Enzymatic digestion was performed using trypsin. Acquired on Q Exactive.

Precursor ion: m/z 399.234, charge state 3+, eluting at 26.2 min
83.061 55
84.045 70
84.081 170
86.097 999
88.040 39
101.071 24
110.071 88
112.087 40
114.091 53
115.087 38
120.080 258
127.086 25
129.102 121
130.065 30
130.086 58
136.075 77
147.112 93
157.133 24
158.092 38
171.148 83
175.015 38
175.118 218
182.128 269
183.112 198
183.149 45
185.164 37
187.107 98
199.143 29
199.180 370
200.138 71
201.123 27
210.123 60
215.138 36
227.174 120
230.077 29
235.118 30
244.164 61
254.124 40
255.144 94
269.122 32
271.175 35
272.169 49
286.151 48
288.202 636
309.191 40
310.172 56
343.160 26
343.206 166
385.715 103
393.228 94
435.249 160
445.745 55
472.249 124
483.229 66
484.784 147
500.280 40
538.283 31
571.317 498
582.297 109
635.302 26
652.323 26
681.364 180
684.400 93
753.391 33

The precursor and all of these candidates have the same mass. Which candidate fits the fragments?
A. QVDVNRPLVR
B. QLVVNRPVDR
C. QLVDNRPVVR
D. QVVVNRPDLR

Option D: QVVVNRPDLR. For the b and y ions, the match counts are 3 for A, 1 for B, 1 for C and 6 for D.

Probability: 99%
What each peak is: 84.045 (imm Q-NH3); 86.097 (imm L/I); 88.040 (imm D); 101.071 (a1); 112.087 (imm R-NH3); 158.092 (y1-NH3); 175.118 (y1); 200.138 (a2); 210.123 (b2-H2O); 271.175 (y2-NH3); 288.202 (y2); 309.191 (b3-H2O); 310.172 (b3-NH3); 385.715 (y6++); 393.228 (parent-H2O+++); 435.249 (y7++); 445.745 (b8-H2O++); 483.229 (internal-NRPD); 484.784 (y8++); 500.280 (y4); 753.391 (y6-NH3)